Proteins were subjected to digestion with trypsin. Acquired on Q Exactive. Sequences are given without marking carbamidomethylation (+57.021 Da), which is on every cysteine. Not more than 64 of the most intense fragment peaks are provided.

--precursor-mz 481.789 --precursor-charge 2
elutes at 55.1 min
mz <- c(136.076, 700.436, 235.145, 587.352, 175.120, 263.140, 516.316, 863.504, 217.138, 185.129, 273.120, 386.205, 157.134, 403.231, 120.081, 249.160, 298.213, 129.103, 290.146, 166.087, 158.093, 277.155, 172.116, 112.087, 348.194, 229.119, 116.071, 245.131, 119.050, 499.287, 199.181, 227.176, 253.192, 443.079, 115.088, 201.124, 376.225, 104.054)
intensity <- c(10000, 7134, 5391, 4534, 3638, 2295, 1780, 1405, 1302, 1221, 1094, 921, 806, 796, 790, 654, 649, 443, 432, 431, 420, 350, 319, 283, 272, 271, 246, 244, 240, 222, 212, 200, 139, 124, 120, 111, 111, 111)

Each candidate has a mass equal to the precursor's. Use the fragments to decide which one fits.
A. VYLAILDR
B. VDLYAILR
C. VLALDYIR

Candidate A, VYLAILDR. Matched b and y ions stand at 9 for A, 2 for B and 2 for C.

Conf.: 99%
Explained peaks:
112.087  Imm-R-NH3
136.076  Imm-Y
157.134  int. LA-CO
158.093  y1-NH3
175.120  y1
185.129  int. LA
199.181  int. IL-CO
201.124  int. LD-CO
227.176  int. IL
229.119  int. LD
235.145  a2
245.131  b2-H2O
249.160  int. YL-CO
263.140  b2
273.120  y2-NH3
277.155  int. YL
290.146  y2
298.213  int. LAI
348.194  int. YLA
376.225  b3
386.205  y3-NH3
403.231  y3
499.287  y4-NH3
516.316  y4
587.352  y5
700.436  y6
863.504  y7